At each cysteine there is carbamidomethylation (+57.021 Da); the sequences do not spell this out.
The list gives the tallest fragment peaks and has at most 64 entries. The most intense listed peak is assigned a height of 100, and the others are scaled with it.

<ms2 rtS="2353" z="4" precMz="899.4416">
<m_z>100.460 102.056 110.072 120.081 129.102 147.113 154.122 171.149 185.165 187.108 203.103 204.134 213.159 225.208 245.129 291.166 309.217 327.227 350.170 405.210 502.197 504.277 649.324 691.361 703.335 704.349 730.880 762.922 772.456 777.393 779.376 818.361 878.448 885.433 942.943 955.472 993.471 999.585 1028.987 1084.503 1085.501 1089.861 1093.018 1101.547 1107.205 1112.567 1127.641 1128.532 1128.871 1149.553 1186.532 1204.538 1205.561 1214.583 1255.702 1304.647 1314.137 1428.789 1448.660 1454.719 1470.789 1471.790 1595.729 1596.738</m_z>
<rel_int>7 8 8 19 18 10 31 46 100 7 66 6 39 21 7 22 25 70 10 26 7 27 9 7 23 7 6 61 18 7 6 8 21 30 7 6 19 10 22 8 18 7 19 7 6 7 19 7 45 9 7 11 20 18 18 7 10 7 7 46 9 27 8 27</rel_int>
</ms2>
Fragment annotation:
y1: 147.113
y2: 204.134
y3: 291.166
y4: 405.210
y5: 504.277
y8: 878.448
y9: 993.471
y12: 1304.647
y13^2+: 730.880
y16^2+: 885.433
y17^2+: 942.943
y19^2+: 1028.987
y20^2+: 1093.018
y21^2+: 1149.553
y24^2+: 1314.137
y30^3+: 1089.861
b2: 213.159
b12^2+: 649.324
y1-18: 129.102
y2-17: 187.108
y20-17^2+: 1084.503
y22-17^2+: 1205.561
a2: 185.165
Imm-E: 102.056
Imm-H: 110.072
Best match: VLDGM(+15.99)TVVHSIELQATDGHDRPLTDCTIVNSGK
Reliability: 99%
Theoretical neutral mass: 3593.7454 Da | Protein match: Peptidyl-prolyl cis-trans isomerase C (Ppic, P30412) | Observed mass: 3593.737 Da | Order not shown by the fragments: V1-L2, G4-H9, S10-E12, A15-T16, G18-D20, P22-T24, C26-I28

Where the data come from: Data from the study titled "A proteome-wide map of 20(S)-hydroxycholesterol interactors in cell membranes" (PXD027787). The sample material stems from Mus musculus. Sample conditions: strain: NIH3T3; material: cell lysate; extract: biotinylated 20(S)-hydroxycholesterol probe pulldown. The proteins had been digested by trypsin. The peptide ions were fragmented by HCD.